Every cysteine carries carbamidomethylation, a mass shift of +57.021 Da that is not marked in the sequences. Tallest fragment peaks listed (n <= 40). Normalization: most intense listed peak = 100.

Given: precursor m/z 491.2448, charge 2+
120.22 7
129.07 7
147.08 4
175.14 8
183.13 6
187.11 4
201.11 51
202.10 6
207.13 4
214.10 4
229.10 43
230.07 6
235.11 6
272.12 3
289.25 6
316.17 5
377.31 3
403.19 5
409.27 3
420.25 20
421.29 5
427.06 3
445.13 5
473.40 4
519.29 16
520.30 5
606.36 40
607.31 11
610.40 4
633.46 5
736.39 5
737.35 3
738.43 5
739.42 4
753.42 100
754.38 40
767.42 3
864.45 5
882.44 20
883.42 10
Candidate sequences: {"VEFSVMNR": "secure"}
Monoisotopic mass: 980.4750 Da
Error: +0.1 ppm
Intensity explained: 82%
Cleavages seen: 7 of 7
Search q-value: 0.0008
Stretches of unproven order: none
Peak annotations:
120.22 7 imm(F)
129.07 7 none
147.08 4 none
175.14 8 y1
183.13 6 none
187.11 4 none
201.11 51 a2
202.10 6 none
207.13 4 none
214.10 4 none
229.10 43 b2
230.07 6 none
235.11 6 none
272.12 3 y2-NH3
289.25 6 y2
316.17 5 none
377.31 3 y6^2
403.19 5 y3-NH3
409.27 3 none
420.25 20 y3
421.29 5 y3 M+1
427.06 3 none
445.13 5 none
473.40 4 none
519.29 16 y4
520.30 5 y4 M+1
606.36 40 y5
607.31 11 y5 M+1
610.40 4 none
633.46 5 none
736.39 5 y6-NH3
737.35 3 none
738.43 5 none
739.42 4 none
753.42 100 y6
754.38 40 y6 M+1
767.42 3 none
864.45 5 y7-H2O
882.44 20 y7
883.42 10 y7 M+1

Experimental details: Protease used: trypsin. Instrument and fragmentation method: Orbitrap Fusion, HCD. MS2 resolution: low (0.5 m/z tolerance).